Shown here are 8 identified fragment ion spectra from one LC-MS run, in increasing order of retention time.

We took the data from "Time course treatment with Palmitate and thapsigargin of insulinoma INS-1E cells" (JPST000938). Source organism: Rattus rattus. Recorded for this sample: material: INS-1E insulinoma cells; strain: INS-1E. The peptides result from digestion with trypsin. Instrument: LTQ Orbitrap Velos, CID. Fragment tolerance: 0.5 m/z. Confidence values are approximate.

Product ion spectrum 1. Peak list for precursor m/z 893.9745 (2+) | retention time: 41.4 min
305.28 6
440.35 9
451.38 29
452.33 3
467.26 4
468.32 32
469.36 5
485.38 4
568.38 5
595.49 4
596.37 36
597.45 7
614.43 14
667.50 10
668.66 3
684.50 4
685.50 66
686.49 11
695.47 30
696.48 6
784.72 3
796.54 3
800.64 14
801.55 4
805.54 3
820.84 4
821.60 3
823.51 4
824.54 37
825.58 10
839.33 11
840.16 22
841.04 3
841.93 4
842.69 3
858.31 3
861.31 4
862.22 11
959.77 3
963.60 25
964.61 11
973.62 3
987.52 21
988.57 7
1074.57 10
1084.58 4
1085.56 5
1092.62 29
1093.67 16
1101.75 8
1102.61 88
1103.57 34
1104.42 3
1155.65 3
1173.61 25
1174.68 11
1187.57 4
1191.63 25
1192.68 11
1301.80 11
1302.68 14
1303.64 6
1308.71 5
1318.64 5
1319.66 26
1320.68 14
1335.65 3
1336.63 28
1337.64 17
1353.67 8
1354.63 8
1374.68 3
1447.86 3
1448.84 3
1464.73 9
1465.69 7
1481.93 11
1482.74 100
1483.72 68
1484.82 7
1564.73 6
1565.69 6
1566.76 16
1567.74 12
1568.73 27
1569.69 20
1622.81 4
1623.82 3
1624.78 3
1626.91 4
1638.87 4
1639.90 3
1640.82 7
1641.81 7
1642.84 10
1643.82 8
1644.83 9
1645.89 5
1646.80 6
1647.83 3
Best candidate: (+304.21)-YQVEYDAYK(+304.21)
Reliability: 0.99
Calculated mass: 1785.9399 Da
Error: -3.0 ppm
Intensity explained: 58%
Fragment annotation:
a1	440.35
y1	451.38
y1 iso1	452.33
b1	468.32
b1 iso1	469.36
a2	568.38
b2	596.37
y2	614.43
a3 or y3-H2O	667.50
y3	685.50
y3 iso1	686.49
b3	695.47
b3 iso1	696.48
a4	796.54
y4	800.64
y4 iso1	801.55
b4	824.54
b4 iso1	825.58
y5	963.60
y5 iso1	964.61
b5	987.52
b5 iso1	988.57
y6-H2O or a6	1074.57
b6-H2O	1084.58
b6-NH3	1085.56
y6	1092.62
y6 iso1	1093.67
b6	1102.61
b6 iso1	1103.57
b7-H2O	1155.65
b7	1173.61
y7	1191.63
y7 iso1	1192.68
y8-H2O	1301.80
y8-NH3	1302.68
y8-NH3 iso1	1303.64
a8	1308.71
b8-H2O	1318.64
y8 or b8-NH3	1319.66
b8	1336.63
b8 iso1	1337.64

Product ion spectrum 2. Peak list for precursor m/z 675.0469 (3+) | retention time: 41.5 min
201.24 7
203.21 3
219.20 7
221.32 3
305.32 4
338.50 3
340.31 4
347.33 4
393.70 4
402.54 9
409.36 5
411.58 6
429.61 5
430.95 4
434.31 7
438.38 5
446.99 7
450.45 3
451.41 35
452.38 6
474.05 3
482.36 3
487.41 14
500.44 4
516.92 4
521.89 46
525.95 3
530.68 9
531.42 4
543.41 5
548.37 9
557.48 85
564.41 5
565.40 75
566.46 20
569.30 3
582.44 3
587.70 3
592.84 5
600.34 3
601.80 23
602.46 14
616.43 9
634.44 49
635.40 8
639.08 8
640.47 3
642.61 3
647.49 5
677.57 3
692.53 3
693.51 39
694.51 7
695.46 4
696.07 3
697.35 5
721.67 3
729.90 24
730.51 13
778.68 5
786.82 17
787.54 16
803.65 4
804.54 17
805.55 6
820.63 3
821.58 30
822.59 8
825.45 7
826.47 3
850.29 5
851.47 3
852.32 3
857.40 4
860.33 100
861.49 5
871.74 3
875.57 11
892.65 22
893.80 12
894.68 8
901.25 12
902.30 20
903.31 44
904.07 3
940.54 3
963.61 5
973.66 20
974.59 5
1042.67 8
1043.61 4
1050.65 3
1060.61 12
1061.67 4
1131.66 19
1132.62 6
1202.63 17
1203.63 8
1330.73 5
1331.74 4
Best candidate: (+304.21)-ESLPELSAAQQNK(+304.21)
Reliability: 0.99
Calculated mass: 2022.1207 Da
Error: -0.9 ppm
Intensity explained: 59%
Fragment annotation:
b1	434.31
y1	451.41
y1 iso1	452.38
y6++	482.36
b6++	487.41
b7-H2O++	521.89
y7++	525.95
b7++	530.68
y2-NH3	548.37
b8-H2O++	557.48
y2	565.40
y8++	582.44
b9++	601.80
b3-H2O	616.43
b3	634.44
b3 iso1	635.40
y3	693.51
y3 iso1	694.51
b11++	729.90
y4-NH3	804.54
y4-NH3 iso1	805.55
y4	821.58
y4 iso1	822.59
y5-NH3	875.57
y5	892.65
y5 iso1	893.80
y6	963.61
b6	973.66
b6 iso1	974.59
b7-H2O	1042.67
b7-H2O iso1	1043.61
y7	1050.65
b7	1060.61
b7 iso1	1061.67
b8	1131.66
b8 iso1	1132.62
b9	1202.63
b9 iso1	1203.63
b10	1330.73
b10 iso1	1331.74

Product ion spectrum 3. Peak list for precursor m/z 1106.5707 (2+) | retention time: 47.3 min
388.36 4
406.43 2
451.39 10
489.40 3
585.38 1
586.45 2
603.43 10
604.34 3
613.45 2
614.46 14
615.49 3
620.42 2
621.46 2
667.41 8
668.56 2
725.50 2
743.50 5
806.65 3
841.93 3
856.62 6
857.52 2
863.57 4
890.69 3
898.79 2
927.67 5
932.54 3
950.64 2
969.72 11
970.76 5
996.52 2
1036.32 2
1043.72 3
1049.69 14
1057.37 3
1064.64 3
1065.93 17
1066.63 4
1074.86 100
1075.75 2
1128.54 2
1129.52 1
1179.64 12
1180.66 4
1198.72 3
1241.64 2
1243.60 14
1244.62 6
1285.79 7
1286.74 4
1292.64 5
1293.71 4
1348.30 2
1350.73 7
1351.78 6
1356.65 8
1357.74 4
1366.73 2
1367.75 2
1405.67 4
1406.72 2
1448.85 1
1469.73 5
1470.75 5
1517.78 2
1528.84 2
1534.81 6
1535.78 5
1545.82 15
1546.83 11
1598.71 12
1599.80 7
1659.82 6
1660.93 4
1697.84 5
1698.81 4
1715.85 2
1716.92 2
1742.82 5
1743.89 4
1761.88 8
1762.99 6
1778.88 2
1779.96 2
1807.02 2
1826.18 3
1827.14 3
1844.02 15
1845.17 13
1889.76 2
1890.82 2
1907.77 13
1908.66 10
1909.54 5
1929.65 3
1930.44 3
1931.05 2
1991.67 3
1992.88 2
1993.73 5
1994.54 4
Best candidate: (+304.21)-TM(+15.99)NPYSNDILEYK(+304.21)
Reliability: 0.99
Calculated mass: 2211.1343 Da
Error: -3.4 ppm
Intensity explained: 35%
Fragment annotation:
b1	406.43
y1	451.39
y2	614.46
y2 iso1	615.49
b3	667.41
b3 iso1	668.56
y3	743.50
y4	856.62
y4 iso1	857.52
b5	927.67
y5	969.72
y5 iso1	970.76
b6-H2O	996.52
y6-H2O	1066.63
y7	1198.72
b8	1243.60
b8 iso1	1244.62
y8	1285.79
y8 iso1	1286.74
b9	1356.65
b9 iso1	1357.74
b10	1469.73
b10 iso1	1470.75
y10	1545.82
y10 iso1	1546.83
b11	1598.71
b11 iso1	1599.80
y11	1659.82
y11 iso1	1660.93
b12	1761.88
b12 iso1	1762.99
y12	1807.02

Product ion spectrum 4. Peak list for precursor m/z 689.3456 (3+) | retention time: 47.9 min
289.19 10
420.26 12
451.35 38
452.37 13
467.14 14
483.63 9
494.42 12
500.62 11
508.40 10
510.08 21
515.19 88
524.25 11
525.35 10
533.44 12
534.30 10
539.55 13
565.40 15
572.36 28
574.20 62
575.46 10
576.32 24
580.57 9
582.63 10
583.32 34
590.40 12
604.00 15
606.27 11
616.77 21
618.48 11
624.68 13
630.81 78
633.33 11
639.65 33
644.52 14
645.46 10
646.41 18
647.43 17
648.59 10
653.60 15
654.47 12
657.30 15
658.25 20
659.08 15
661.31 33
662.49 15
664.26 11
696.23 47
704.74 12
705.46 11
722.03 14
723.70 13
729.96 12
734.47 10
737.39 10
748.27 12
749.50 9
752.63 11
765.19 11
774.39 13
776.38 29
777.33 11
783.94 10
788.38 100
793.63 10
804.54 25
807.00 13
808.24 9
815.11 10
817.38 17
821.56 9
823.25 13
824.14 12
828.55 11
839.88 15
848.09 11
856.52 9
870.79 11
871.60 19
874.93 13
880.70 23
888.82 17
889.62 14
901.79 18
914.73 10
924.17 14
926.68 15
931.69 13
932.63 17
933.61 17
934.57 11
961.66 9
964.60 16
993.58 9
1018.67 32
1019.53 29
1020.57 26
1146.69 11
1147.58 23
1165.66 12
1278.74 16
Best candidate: (+304.21)-TAVEVC(+57.02)NSILC(+57.02)PENR
Reliability: 0.99
Calculated mass: 2065.0239 Da
Error: -4.3 ppm
Intensity explained: 33%
Fragment annotation:
y2	289.19
y7++	451.35
y4	515.19
b8-H2O++	574.20
b3	576.32
b8++	583.32
b9-H2O++	630.81
b9++	639.65
b10++	696.23
b4	705.46
y6	788.38
b5	804.54
b6	964.60
b8	1165.66
b9	1278.74

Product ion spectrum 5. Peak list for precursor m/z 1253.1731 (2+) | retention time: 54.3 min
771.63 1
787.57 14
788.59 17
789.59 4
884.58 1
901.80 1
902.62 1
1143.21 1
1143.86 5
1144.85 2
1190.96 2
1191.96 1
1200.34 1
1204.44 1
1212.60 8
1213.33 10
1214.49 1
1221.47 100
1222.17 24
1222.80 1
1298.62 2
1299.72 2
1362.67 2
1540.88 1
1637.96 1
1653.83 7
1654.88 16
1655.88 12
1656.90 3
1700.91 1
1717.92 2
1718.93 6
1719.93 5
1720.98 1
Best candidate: (+304.21)-IRVDILENQAM(+15.99)DVSNQLAR
Reliability: 0.90
Calculated mass: 2504.3324 Da
Error: -0.3 ppm
Intensity explained: 21%
Fragment annotation:
y7	787.57
b4	788.59
b4 iso1	789.59
b7	1143.86
b7 iso1	1144.85
y15	1717.92
b12	1718.93
b12 iso1	1719.93

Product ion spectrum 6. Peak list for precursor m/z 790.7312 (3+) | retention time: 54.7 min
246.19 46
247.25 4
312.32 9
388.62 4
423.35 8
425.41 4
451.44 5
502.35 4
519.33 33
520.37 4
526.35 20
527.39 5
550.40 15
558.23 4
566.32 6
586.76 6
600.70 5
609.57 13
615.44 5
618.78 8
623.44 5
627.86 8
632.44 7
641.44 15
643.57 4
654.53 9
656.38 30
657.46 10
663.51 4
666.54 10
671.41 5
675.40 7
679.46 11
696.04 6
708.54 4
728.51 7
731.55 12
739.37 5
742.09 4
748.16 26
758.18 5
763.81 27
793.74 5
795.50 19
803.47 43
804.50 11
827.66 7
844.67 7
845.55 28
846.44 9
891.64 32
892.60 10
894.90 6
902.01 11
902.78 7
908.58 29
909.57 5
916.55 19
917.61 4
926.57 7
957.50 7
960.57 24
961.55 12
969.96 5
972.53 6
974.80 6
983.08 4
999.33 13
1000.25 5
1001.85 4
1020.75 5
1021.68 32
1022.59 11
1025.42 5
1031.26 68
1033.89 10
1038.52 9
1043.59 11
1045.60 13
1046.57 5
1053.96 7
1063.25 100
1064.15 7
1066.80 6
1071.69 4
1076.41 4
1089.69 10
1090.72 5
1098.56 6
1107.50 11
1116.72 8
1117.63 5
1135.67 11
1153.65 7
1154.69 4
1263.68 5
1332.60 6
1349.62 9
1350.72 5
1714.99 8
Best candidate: (+304.21)-NM(+15.99)LLVM(+15.99)DTAEIFHSADAR
Reliability: 0.99
Calculated mass: 2369.1662 Da
Error: +2.3 ppm
Intensity explained: 46%
Fragment annotation:
y2	246.19
y5-NH3	502.35
y5	519.33
y5 iso1	520.37
b2	566.32
y11++	609.57
b9-H2O++	654.53
y6	656.38
y6 iso1	657.46
b9++	663.51
b3	679.46
y13-H2O++	731.55
y7	803.47
y7 iso1	804.50
b5	891.64
b5 iso1	892.60
y8	916.55
b13++	926.57
b14++	969.96
b6-NH3	1021.68
b6-NH3 iso1	1022.59
b6	1038.52
y9	1045.60
y9 iso1	1046.57
b16++	1063.25
b17-H2O++	1089.69
y10	1116.72
y10 iso1	1117.63
b7-H2O	1135.67
b7	1153.65
b7 iso1	1154.69
y12	1332.60
b12	1714.99

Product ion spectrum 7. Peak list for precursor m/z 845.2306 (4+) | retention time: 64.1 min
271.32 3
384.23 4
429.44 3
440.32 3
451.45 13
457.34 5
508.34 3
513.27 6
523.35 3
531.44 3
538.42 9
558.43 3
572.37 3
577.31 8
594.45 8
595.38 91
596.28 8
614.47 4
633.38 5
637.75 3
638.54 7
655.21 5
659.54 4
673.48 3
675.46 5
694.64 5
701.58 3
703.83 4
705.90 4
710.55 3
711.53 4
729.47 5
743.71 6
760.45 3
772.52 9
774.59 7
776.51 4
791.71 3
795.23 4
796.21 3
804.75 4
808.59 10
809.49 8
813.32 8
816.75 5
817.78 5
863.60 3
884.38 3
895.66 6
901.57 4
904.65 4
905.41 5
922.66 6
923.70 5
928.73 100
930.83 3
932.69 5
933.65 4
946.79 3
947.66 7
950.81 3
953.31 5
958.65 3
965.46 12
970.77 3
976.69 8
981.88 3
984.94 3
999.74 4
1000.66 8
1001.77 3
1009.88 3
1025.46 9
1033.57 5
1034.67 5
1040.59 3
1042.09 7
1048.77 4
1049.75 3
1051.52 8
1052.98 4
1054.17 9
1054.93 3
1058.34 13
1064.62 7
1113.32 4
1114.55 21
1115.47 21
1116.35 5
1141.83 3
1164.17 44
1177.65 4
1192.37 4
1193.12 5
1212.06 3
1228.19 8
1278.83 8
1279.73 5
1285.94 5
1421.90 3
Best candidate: (+304.21)-IIQLLDDYPK(+304.21)C(+57.02)FIVGADNVGSK(+304.21)
Reliability: 0.90
Calculated mass: 3376.8833 Da
Error: +3.0 ppm
Intensity explained: 35%
Fragment annotation:
y1	451.45
b2	531.44
y2	538.42
y3	595.38
y3 iso1	596.28
b3	659.54
b4	772.52
y5	808.59
b6	1000.66
b6 iso1	1001.77
y8	1051.52
b12++	1058.34
b13++	1114.55
b14++	1164.17
b16++	1228.19
b8	1278.83
b8 iso1	1279.73

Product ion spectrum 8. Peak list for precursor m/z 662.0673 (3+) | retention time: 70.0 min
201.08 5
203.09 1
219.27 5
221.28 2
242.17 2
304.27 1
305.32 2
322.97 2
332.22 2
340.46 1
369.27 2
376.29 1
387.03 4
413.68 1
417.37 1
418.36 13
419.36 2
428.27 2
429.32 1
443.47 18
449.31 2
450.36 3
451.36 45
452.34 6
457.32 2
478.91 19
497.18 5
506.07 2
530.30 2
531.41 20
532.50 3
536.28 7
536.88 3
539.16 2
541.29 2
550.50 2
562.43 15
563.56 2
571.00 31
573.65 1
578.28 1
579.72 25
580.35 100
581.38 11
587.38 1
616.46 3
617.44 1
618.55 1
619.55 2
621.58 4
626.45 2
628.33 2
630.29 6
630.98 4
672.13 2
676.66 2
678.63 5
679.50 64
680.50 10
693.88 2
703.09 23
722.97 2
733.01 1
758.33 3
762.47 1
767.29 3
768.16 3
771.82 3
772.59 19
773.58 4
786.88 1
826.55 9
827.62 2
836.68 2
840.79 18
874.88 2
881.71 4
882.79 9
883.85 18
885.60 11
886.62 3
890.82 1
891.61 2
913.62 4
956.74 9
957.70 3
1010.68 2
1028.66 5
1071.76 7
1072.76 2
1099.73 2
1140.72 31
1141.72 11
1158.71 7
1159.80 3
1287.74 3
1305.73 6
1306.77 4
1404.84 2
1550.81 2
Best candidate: (+304.21)-LLIQLADSFVEK(+304.21)
Reliability: 0.99
Calculated mass: 1983.1866 Da
Error: -3.3 ppm
Intensity explained: 75%
Fragment annotation:
b1	418.36
b1 iso1	419.36
b5++	443.47
y1	451.36
y1 iso1	452.34
y5++	457.32
b6++	478.91
b2	531.41
b2 iso1	532.50
y2-H2O	562.43
y2-H2O iso1	563.56
b8-H2O++	571.00
b8++	579.72
y2	580.35
y2 iso1	581.38
a3	616.46
y3	679.50
y3 iso1	680.50
b10++	703.09
b4	772.59
b4 iso1	773.58
y4	826.55
y4 iso1	827.62
b5	885.60
b5 iso1	886.62
y5	913.62
b6	956.74
b6 iso1	957.70
y6	1028.66
b7	1071.76
b7 iso1	1072.76
b8-H2O	1140.72
b8-H2O iso1	1141.72
b8	1158.71
b8 iso1	1159.80
b9-H2O	1287.74
b9	1305.73
b9 iso1	1306.77